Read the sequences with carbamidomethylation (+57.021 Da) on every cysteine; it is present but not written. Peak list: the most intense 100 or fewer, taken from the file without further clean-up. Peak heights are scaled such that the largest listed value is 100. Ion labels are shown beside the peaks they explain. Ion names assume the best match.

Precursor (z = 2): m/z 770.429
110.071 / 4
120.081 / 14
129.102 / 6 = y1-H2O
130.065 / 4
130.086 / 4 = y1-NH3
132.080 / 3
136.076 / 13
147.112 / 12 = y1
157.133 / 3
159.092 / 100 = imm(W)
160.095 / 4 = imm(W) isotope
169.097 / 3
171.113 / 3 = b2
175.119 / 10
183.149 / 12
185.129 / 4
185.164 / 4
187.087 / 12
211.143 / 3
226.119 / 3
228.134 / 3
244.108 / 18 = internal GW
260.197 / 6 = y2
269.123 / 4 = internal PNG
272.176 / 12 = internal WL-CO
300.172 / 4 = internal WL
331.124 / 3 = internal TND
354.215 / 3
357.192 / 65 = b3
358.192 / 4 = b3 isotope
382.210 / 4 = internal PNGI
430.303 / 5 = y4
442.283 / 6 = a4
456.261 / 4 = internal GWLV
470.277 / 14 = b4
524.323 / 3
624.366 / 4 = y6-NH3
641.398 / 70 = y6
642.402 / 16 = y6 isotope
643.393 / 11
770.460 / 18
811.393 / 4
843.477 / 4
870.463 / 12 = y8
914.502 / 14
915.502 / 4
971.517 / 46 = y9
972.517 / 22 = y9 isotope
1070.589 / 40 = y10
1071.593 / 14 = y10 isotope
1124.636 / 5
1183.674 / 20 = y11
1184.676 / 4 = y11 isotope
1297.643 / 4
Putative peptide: LGWLVTNDPNGILK (confidence 99%)
Mods: none; Elemental formula: C71H114N18O20; Theoretical neutral mass: 1538.8457 Da; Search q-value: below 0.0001; Protein: Aminotransferase class I/classII large domain-containing protein (LOC101249935, A0A3Q7HC56); Neutral mass: 1538.843 Da; Residues whose order the peaks leave open: L1-G2, N7-D8, P9-N10, G11-I12

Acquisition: Sample from Solanum lycopersicum. Proteomes of tomato Micro-Tom wild type and gh3 mutant stamens are compared. Stamens from 10 mm buds were sampled under normal conditions and after 5 days of heat stress. The design tests genotype and heat effects. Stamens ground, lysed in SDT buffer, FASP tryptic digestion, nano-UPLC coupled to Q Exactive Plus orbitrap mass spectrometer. The sample: strain: Micro-Tom; material: stamens from 10 mm floral buds. The digestion used trypsin.